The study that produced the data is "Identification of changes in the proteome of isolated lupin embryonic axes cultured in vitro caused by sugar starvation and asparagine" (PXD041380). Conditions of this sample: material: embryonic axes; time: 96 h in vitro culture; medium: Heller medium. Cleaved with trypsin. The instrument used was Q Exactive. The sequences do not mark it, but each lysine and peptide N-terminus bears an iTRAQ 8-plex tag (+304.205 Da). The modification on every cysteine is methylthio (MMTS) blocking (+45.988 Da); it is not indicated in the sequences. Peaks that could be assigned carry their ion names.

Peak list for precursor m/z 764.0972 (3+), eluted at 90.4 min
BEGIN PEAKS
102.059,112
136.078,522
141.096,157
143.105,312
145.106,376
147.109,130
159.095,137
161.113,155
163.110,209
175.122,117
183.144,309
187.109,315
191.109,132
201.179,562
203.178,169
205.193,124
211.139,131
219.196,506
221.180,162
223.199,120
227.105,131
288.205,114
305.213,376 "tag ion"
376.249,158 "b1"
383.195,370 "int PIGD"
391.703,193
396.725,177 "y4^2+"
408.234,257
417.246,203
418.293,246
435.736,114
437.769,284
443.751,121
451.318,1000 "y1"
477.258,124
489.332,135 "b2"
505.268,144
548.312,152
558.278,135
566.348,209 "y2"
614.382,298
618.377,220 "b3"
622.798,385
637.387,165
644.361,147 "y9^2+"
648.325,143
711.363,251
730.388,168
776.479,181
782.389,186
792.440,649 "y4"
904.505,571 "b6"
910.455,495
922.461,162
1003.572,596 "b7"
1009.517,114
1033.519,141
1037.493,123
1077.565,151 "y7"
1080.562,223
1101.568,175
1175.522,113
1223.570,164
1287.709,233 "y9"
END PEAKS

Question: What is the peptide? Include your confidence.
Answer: ALENTAVPIGDLPEDK
Confidence: 99%
Lower-ranked matches: n/a

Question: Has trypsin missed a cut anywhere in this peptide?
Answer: No missed sites.

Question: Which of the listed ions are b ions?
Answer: b1, b2, b3, b6 and b7.

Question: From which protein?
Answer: tripeptidyl-peptidase II (Lalb_Chr19g0130771, A0A6A5NSD1, Lupinus albus), residues 524 to 539 (shared; other genes: 1).